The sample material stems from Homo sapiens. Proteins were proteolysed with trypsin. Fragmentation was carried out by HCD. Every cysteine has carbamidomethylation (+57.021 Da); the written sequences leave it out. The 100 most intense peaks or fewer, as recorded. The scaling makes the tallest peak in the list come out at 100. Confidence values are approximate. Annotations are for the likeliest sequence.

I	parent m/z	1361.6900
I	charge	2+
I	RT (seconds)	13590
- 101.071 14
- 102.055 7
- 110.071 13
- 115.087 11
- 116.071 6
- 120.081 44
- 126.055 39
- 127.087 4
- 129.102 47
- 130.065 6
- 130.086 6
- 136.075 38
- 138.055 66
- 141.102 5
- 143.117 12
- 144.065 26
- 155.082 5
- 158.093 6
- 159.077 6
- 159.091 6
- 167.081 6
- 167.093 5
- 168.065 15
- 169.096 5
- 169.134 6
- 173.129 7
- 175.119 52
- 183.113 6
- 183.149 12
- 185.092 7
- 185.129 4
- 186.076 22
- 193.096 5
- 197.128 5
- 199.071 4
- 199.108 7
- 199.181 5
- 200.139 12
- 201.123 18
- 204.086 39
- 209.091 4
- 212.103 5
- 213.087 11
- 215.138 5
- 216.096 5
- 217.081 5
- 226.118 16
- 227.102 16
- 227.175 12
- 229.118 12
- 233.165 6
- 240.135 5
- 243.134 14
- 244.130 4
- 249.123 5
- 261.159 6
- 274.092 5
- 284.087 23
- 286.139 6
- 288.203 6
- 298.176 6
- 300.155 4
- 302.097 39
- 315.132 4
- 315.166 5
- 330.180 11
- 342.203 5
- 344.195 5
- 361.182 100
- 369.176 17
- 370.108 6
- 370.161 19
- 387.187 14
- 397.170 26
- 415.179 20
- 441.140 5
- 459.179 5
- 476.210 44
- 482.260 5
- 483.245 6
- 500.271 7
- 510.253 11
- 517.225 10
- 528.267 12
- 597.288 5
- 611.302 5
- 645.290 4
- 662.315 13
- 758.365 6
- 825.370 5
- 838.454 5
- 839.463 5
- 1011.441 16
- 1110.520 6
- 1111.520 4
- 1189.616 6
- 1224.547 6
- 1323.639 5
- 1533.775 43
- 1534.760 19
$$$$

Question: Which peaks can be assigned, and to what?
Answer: y1 +R (175.119) | y3 +GE (361.182) | y4 +N[Deamidated] (476.210) | y6 +SV (662.315) | y7 +Y (825.370) | y8 +W (1011.441) | y9 +V (1110.520) | y10 +N (1224.547) | y11 +V (1323.639) | y13 +PI (1533.775) | b3 +EGD (302.097) | b4 +L (415.179) | b5 +L (528.267) | b11 (1189.616) | y1-NH3 (158.093) | y4-NH3 (459.179) | y6-NH3 (645.290) | b3-H2O (284.087) | b4-H2O (397.170) | b5-H2O (510.253) | b7-H2O (758.365) | a1 (102.055) | a2 (159.077) | a4 (387.187) | a5 (500.271) | internal TV-CO (173.129) | internal TV-H2O (183.113) | internal DP-CO (185.092) | internal LL-CO (199.181) | internal AK (200.139) | internal TV (201.123) | internal DP (213.087) | internal LL (227.175) | internal DL (229.118) | internal LF-CO (233.165) | internal KD (244.130) | internal FT (249.123) | internal LF (261.159) | internal GDL (286.139) | internal AKD (315.166) | internal DLL (342.203) | imm. F (120.081) | imm. Y (136.075) | imm. W (159.091) | y9 M+1 (1111.520)

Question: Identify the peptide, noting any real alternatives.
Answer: EGDLLFTVAKDPIVNVWYSVN[Deamidated]GER - high

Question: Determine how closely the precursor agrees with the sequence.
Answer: That is an error of +0.2 ppm, since the calculated m/z is 1361.6898.

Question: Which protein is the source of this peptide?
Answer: Eukaryotic translation initiation factor 3 subunit I (EIF3I, Q13347), residues 21 to 44.